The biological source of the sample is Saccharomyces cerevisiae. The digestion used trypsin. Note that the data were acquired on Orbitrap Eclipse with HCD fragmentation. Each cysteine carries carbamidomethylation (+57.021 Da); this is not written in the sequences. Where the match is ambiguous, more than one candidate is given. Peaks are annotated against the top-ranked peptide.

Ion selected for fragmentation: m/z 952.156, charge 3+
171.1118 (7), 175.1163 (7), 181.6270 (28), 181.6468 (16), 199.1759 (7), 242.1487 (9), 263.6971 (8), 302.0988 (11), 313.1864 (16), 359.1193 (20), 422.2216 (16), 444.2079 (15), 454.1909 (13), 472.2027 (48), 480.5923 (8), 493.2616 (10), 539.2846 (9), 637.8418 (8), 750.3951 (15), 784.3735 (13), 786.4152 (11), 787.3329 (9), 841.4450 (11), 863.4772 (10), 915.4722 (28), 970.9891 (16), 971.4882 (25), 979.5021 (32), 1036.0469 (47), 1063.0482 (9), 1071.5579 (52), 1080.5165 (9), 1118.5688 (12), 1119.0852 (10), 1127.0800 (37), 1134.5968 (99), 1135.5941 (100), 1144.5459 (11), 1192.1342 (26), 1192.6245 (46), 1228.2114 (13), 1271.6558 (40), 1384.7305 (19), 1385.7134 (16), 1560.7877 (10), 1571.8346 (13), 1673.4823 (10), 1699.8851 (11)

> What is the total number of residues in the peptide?
A total of 28 residues.

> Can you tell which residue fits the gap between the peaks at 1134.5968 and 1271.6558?
Here the gap is 137.0590, a match for histidine (H) with its residue mass of 137.0589.

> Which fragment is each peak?
422.2216 is y4, 493.2616 is y5, 750.3951 is y8, 863.4772 is y9, 1134.5968 is y12, 1271.6558 is y13, 1384.7305 is y14, 915.4722 is y18++, 979.5021 is y19++, 1036.0469 is y20++, 1071.5579 is y21++, 1135.5941 is y22++, 1192.1342 is y23++, 171.1118 is b2, 472.2027 is b5, 784.3735 is b8, 841.4450 is y17-NH3++, 970.9891 is y19-NH3++, 1063.0482 is y21-NH3++, 1127.0800 is y22-NH3++, 454.1909 is b5-H2O, 444.2079 is a5, 242.1487 is int(IQ), 302.0988 is int(DDA), 313.1864 is int(AIQ), 971.4882 is y19-NH3++ iso1

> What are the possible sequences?
GLDDAIQALQMQSVLHPSSLGSLATSSK (99%)

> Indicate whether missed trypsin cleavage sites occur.
Zero missed sites.

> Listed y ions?
y4, y5, y8, y9, y12, y13, y14, y18, y19, y20, y21, y22 and y23.

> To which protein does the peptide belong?
Maintenance of mitochondrial morphology protein 1 (MMM1, P41800), residues 64 to 91.